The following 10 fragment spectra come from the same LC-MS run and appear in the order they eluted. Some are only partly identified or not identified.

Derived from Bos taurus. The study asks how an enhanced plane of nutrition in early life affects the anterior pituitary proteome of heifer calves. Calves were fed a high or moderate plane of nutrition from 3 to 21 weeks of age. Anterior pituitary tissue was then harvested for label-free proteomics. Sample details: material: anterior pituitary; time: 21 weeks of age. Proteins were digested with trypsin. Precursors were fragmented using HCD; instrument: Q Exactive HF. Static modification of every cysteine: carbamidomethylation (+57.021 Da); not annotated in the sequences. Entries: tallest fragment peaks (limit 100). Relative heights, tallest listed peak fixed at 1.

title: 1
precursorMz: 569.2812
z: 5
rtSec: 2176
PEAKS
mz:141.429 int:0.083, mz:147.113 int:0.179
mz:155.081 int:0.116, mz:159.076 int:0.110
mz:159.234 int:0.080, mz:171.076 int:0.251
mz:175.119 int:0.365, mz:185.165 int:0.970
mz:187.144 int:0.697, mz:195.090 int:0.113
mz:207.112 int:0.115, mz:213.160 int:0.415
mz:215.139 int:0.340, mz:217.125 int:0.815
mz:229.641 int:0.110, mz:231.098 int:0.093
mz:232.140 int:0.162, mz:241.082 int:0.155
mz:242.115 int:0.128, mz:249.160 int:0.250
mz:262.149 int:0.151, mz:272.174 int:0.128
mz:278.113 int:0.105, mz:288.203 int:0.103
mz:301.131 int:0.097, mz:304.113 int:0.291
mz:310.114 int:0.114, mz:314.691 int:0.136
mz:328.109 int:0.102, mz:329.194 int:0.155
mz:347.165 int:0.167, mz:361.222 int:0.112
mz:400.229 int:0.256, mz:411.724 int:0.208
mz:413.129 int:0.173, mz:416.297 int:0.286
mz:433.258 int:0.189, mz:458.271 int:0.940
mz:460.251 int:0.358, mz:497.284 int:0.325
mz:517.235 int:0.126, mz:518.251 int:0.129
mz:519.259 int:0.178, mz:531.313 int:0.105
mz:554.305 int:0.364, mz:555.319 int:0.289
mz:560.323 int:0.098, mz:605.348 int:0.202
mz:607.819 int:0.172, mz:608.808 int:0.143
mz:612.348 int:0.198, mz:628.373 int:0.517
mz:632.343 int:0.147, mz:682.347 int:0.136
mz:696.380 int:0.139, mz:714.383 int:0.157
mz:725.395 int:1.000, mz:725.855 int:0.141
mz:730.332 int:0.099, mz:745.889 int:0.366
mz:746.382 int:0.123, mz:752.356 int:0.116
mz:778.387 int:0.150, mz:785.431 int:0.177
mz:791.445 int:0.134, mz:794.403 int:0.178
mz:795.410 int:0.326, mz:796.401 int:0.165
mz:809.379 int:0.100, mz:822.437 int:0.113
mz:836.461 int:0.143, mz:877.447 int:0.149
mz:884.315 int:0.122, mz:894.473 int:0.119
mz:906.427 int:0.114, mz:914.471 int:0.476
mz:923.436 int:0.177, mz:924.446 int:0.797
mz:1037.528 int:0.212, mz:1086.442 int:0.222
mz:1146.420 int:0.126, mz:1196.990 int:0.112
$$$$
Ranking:
* GPGPSSRGPMTGGIQGPGPINMGAGGPQGPR (confidence 60%)
Ions assigned:
155.08	b2
175.12	y1
272.17	y2
329.19	y3
554.31	y5
796.40	y9
906.43	b10-H2O
924.45	b10

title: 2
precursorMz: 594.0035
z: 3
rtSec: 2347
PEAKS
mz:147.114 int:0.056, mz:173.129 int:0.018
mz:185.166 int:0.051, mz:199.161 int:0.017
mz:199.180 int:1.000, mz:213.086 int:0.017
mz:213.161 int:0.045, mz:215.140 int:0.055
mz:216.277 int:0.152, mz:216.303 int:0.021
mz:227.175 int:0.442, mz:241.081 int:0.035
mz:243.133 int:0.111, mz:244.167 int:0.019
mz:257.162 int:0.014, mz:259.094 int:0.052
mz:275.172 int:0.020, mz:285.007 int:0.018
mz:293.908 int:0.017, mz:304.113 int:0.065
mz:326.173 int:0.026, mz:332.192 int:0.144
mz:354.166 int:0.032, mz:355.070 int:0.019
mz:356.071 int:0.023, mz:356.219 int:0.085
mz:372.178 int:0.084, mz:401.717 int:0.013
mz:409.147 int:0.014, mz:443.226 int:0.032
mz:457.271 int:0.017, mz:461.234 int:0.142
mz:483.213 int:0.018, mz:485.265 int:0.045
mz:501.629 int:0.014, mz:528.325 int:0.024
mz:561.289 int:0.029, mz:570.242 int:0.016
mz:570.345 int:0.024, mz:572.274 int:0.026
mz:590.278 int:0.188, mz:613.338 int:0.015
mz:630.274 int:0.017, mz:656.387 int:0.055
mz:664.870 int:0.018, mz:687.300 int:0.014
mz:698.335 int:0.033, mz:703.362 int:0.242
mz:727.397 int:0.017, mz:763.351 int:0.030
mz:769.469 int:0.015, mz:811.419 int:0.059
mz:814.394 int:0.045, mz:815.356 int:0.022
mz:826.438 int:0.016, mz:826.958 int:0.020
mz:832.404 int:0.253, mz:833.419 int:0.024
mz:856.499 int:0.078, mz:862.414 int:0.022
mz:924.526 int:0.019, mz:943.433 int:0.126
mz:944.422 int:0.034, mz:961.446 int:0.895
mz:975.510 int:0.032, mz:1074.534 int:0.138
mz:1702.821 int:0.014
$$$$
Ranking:
* KPEDEVLISIQQRPK (confidence 90%)
Ions assigned:
147.11	y1
244.17	y2
528.33	y4
656.39	y5
698.34	b6
769.47	y6
811.42	b7
856.50	y7

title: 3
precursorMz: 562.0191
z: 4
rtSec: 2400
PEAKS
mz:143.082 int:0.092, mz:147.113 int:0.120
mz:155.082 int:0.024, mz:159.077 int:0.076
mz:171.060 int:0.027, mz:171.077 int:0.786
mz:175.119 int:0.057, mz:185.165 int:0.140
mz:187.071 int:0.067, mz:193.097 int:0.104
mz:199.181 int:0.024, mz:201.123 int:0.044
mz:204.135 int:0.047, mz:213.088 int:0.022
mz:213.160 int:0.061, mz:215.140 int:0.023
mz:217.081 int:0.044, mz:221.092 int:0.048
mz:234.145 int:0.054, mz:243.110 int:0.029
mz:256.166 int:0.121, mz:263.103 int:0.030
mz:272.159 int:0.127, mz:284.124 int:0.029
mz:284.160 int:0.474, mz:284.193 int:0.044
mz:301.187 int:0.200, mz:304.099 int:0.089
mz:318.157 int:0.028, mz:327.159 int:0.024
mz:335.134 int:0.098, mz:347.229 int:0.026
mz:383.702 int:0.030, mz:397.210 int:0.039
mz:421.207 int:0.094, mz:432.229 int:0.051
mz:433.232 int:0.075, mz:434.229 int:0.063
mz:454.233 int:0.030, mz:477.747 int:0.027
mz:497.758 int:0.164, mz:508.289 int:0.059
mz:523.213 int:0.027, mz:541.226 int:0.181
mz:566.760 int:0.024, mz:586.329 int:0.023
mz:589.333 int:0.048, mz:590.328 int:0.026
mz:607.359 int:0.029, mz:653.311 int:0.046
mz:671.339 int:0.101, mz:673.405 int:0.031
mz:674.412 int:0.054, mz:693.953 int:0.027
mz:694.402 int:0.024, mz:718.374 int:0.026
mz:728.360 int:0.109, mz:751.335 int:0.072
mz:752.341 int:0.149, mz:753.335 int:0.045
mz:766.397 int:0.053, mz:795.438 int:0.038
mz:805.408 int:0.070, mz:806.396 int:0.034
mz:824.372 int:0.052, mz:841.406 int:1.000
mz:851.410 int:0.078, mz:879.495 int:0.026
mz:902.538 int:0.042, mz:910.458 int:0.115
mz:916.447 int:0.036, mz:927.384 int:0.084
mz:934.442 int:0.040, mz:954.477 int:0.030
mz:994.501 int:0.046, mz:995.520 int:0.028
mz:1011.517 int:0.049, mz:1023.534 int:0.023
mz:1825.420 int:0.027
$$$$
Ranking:
* RSHNASIIDMGEESENQLSK (confidence 90%)
Ions assigned:
147.11	y1
234.15	y2
318.16	b6-H2O(2+)
327.16	b6(2+)
347.23	y3
383.70	b7(2+)
497.76	b9(2+)
589.33	y5
653.31	b6
718.37	y6
766.40	b7
805.41	y7
916.45	y8-H2O
934.44	y8
994.50	b9

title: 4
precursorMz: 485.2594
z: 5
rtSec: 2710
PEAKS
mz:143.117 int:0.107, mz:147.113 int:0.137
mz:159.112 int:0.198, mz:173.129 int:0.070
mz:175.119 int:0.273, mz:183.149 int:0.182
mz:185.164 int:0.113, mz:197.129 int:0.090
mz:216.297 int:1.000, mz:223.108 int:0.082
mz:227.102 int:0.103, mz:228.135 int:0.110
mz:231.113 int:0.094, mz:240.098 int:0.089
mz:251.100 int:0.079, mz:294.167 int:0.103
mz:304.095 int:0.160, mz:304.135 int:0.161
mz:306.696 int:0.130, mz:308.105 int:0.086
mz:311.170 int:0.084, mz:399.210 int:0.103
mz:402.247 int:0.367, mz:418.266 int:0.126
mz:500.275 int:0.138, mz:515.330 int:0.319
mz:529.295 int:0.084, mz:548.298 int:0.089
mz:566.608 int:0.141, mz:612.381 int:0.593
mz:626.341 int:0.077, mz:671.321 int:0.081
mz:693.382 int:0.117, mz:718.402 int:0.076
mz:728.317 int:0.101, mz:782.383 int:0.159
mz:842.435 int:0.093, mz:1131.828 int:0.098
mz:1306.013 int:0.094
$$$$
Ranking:
* RGWRPNSREDSVEAGLPLQVR (confidence 90%)
Ions assigned:
175.12	y1
306.70	y5(2+)
402.25	y3
515.33	y4
566.61	b15(3+)
612.38	y5
671.32	b11(2+)

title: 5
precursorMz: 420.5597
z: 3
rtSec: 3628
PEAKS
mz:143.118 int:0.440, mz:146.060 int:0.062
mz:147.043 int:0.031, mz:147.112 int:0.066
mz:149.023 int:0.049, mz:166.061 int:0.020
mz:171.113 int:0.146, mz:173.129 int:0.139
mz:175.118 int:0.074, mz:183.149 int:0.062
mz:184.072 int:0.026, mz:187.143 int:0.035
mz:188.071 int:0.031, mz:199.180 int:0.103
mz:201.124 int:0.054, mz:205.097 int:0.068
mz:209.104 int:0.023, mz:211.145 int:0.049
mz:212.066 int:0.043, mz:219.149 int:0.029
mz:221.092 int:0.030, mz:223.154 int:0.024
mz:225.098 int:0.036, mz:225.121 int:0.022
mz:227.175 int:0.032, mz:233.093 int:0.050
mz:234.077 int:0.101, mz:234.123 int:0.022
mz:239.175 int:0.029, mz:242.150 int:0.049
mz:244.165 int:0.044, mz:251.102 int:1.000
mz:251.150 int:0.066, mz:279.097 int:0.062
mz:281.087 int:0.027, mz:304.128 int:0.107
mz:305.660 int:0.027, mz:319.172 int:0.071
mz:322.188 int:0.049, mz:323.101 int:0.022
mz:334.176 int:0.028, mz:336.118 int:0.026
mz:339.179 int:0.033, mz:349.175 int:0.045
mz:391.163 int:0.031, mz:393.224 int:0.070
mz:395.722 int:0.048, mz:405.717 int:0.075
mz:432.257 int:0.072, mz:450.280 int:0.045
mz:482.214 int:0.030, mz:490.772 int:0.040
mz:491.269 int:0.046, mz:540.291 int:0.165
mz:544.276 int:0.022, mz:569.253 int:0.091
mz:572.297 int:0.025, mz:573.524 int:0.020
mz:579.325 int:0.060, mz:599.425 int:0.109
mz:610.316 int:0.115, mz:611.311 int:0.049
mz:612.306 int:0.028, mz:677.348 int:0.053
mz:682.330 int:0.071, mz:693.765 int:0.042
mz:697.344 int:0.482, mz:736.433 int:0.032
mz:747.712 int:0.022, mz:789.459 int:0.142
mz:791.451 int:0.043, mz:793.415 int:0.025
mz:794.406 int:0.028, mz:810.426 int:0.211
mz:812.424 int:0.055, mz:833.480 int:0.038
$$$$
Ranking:
* NNQLLHFAFR (confidence 90%)
Ions assigned:
175.12	y1
212.07	b2-NH3
322.19	y2
339.18	y5(2+)
393.22	y3
395.72	y6(2+)
540.29	y4
677.35	y5

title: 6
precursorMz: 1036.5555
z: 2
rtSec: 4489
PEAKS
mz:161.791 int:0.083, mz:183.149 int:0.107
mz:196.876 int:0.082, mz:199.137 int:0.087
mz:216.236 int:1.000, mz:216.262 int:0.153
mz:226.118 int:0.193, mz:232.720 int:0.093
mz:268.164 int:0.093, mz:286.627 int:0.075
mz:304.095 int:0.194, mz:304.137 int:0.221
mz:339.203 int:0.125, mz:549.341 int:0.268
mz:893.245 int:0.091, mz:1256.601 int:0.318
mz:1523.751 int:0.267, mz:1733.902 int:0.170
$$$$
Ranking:
* LPQPLPAVPEELTEATPNR (confidence 60%)
Ions assigned:
183.15	a2
268.16	internal PAV
339.20	b3
549.34	b5
1256.60	y11
1523.75	y14
1733.90	y16

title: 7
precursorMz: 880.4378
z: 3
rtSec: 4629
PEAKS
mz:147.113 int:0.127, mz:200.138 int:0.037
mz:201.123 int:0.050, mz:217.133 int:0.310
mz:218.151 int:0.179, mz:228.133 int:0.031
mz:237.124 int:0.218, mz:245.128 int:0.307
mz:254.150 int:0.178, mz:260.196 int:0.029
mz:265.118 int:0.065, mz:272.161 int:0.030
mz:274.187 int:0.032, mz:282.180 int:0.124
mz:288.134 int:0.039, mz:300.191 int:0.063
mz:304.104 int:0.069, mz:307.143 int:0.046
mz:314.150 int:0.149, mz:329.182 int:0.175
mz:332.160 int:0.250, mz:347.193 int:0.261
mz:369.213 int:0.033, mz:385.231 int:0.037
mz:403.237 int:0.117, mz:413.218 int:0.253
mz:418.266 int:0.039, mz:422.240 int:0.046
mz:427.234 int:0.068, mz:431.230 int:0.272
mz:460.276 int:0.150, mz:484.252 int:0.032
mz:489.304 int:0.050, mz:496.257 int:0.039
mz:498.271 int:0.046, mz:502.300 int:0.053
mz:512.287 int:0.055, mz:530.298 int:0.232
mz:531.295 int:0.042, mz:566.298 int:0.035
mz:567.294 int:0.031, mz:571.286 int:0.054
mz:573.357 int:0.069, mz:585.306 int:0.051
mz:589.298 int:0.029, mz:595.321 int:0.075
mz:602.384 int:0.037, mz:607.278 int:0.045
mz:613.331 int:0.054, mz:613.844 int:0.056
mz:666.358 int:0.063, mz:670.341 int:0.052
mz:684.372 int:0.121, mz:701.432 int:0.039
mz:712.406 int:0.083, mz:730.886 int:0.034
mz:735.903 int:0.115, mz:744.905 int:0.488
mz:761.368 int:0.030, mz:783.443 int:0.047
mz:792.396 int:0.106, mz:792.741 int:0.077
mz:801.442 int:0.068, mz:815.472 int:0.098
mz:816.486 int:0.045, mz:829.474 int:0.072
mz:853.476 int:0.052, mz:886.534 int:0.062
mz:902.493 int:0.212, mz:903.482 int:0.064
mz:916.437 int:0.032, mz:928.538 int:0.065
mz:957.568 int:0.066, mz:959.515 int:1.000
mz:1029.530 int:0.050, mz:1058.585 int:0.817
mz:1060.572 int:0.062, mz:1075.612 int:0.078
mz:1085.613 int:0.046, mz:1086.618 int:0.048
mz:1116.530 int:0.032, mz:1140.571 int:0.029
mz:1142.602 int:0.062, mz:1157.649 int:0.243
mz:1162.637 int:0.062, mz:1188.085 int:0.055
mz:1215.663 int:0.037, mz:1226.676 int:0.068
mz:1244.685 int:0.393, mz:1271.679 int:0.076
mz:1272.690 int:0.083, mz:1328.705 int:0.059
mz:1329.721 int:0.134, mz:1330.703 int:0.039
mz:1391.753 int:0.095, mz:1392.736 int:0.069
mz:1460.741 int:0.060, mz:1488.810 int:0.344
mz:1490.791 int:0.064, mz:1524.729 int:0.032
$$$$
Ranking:
* TYPPENKPGESNYSFVDNLNLLK (confidence 90%)
Ions assigned:
147.11	y1
237.12	a2
260.20	y2
265.12	b2
792.40	y21(3+)
829.47	y7
928.54	y8
1058.59	y9-NH3
1075.61	y9
1162.64	y10
1188.09	y21(2+)
Probable co-eluting peptide: ISVMGGEQAANVLATVAK (2+, m/z 879.97): b2 201.12, y2 218.15, b3 300.19, y4 418.27, b4 431.23, y5 489.30, y6 602.38, y9 886.53, y10 957.57, y14 1328.71

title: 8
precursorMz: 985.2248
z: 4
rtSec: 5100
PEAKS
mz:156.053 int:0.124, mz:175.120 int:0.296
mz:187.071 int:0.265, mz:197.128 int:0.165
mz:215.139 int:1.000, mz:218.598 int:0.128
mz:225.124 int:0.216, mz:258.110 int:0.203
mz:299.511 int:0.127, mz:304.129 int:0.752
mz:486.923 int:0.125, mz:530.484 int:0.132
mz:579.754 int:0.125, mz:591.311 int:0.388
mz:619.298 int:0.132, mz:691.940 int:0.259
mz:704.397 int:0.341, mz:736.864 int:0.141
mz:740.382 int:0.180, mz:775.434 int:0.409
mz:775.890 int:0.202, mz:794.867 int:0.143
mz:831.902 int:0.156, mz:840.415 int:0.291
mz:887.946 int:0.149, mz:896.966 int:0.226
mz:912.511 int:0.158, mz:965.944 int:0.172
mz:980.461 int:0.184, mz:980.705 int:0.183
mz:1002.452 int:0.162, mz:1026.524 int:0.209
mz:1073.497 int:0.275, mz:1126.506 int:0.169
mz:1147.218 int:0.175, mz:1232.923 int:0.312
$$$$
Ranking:
* EIGEATEHLTRLEAELTDVQDDNFNANHALSSLER (confidence 90%)
Ions assigned:
175.12	y1
187.07	internal GE
215.14	a2
225.12	b2-H2O
258.11	internal GEA
591.31	y5
704.40	y6
736.86	y13(2+)
740.38	b13(2+)
775.43	y7
775.89	b14(2+)
831.90	b15-NH3(2+)
840.42	b15(2+)
887.95	b16-H2O(2+)
896.97	b16(2+)
980.46	b9
980.71	p-H2O(4+)
1026.52	y9
1073.50	y19(2+)

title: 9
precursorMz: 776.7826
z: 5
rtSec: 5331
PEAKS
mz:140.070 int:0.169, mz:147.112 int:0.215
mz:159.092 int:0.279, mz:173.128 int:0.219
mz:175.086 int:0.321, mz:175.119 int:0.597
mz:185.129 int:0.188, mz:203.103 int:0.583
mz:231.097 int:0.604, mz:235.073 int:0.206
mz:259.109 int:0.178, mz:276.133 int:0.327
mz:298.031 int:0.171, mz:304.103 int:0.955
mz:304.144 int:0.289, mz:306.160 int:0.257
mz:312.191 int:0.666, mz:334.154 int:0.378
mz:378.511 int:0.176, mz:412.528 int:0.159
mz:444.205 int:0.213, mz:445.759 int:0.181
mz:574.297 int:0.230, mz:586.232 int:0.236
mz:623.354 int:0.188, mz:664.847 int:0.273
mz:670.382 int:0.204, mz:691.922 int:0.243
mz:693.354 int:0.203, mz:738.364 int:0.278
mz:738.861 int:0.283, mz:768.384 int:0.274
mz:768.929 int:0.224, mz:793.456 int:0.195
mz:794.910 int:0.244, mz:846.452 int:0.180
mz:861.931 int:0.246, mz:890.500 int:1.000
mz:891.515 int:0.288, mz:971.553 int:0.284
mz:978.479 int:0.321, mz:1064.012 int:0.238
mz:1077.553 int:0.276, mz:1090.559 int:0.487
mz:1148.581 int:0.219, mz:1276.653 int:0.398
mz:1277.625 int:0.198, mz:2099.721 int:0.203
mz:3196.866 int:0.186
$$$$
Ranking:
* TEAQFHGLFVLSHPASFTSSM(+15.99)IM(+15.99)SVDHPGLTFSLR (confidence 90%)
Ions assigned:
175.12	y1
203.10	a2
231.10	b2
445.76	y8(2+)
623.35	y5
664.85	y12(2+)
738.36	y13(2+)
738.86	y13(2+) M+1
793.46	y7
794.91	y14(2+)
861.93	b16(2+)
890.50	y8
1064.01	b20-H2O(2+)

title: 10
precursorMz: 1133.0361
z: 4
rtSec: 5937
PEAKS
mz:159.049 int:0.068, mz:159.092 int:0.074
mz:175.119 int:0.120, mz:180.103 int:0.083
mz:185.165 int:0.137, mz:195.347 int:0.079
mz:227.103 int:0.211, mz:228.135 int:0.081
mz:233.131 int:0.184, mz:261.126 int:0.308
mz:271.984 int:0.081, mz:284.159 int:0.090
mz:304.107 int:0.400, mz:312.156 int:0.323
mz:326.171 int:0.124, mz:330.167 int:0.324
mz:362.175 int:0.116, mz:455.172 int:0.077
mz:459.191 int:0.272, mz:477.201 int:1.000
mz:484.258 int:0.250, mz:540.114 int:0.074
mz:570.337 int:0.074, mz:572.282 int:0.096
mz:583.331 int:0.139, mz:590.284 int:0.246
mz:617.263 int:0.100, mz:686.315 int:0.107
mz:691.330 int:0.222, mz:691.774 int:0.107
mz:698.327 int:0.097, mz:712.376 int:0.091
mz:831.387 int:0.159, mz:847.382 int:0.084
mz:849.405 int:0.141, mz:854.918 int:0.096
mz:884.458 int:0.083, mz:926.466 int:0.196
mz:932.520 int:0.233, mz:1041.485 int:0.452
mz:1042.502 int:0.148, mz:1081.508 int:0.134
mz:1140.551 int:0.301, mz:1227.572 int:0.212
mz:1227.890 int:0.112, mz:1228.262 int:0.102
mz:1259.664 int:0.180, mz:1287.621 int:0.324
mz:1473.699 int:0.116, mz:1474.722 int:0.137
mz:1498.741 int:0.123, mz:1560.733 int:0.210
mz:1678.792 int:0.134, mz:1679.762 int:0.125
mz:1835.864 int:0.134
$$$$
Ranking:
* DTLM(+15.99)ITGTPEVTCVVVNVGHDNPEVQFSWFVDDVEVHTAR (confidence 90%)
Ions assigned:
159.09	imm W
175.12	y1
227.10	internal PE
228.14	internal VQ
233.13	internal LM(+15.99)-CO
261.13	internal LM(+15.99)
312.16	b3-H2O
326.17	internal PEV
330.17	b3
362.18	internal TLM(+15.99)
459.19	b4-H2O
477.20	b4
484.26	y4
572.28	b5-H2O
583.33	y5
590.28	b5
686.32	internal PEVTCV
691.33	b6
712.38	y6
831.39	b8-H2O
849.41	b8
926.47	y8
1041.49	y9
1140.55	y10
1227.57	y32(3+)
1287.62	y11
1473.70	y12
1560.73	y13
1835.86	y15